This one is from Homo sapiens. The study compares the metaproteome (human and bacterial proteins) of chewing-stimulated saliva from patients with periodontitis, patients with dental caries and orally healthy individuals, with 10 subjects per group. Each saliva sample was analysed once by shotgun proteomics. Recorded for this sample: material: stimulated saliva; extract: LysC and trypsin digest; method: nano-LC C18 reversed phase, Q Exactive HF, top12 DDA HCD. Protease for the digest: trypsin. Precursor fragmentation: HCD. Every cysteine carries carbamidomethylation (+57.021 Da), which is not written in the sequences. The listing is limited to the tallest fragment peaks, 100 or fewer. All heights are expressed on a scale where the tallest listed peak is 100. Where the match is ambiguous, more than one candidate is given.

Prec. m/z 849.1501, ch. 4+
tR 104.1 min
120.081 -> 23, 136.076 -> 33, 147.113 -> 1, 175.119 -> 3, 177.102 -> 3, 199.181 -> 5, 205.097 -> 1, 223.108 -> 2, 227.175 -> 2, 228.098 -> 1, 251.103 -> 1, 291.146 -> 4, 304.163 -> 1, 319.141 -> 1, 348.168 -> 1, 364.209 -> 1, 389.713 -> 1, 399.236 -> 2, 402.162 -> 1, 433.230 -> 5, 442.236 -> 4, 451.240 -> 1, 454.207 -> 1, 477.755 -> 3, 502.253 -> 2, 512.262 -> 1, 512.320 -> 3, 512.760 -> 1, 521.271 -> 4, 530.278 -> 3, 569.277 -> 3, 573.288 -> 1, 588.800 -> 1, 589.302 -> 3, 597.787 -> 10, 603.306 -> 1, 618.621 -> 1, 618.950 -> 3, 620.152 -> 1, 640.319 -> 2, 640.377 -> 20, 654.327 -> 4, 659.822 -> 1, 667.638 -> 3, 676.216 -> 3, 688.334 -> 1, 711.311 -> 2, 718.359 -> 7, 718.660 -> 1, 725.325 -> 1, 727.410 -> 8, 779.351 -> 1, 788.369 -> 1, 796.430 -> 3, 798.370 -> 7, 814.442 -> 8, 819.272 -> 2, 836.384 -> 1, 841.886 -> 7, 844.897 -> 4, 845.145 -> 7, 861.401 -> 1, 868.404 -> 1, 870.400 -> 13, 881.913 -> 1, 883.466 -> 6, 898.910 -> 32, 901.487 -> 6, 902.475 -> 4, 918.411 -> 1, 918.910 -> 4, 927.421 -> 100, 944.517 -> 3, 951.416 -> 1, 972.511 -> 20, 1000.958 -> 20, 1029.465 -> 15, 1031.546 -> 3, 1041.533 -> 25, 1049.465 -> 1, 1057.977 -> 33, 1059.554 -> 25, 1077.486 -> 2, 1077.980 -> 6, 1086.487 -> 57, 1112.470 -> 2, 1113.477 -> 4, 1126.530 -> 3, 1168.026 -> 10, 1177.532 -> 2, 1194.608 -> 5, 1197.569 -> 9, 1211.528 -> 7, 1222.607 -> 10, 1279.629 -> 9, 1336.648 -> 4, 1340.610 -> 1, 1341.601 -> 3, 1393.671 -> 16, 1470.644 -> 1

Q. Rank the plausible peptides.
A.
  [Acetyl]-SLRLQSSSASYGGGFGGGSCQLGGGRGVSTCSTR: 99%

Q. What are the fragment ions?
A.
120.081 Imm-F
136.076 Imm-Y
175.119 y1+
177.102 int. GF-CO
205.097 int. GF
223.108 int. SY-CO
251.103 int. SY
319.141 int. GGGF
364.209 b6++
399.236 b3+
442.236 b8-H2O++
451.240 b8++
477.755 b9-H2O++
512.320 b4+
521.271 b10-H2O++
530.278 b10++
569.277 y11++
597.787 y12++
618.621 y19+++
640.319 b12++
640.377 b5+
654.327 y13++
659.822 b13-H2O++
667.638 y20+++
688.334 b14-H2O++
711.311 y6+
718.359 y14++
727.410 b6+
796.430 b7-H2O+
798.370 y15++
814.442 b7+
841.886 y16++
844.897 p-NH3++++
845.145 p-NH3++++ isotope
861.401 y17-H2O++
870.400 y17++
883.466 b8-H2O+
898.910 y18++
918.411 y19-H2O++
918.910 y19-NH3++
927.421 y19++
944.517 a9+
972.511 b9+
1000.958 y20++
1029.465 y21++
1031.546 a10+
1041.533 b10-H2O+
1049.465 y22-NH3++
1057.977 y22++
1059.554 b10+
1077.486 y23-H2O++
1077.980 y23-NH3++
1086.487 y23++
1168.026 y24++
1177.532 y12-NH3+
1194.608 a11+
1211.528 y25++
1222.607 b11+
1279.629 b12+
1336.648 b13+
1393.671 b14+

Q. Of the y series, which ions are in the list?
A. y1, y6, y11, y12, y13, y14, y15, y16, y17, y18, y19, y20, y21, y22, y23, y24 and y25.

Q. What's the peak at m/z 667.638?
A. The peak at m/z 667.638 is assigned to y20+++, which represents the last 20 residues (FGGGSCQLGGGRGVSTCSTR), charge 3+.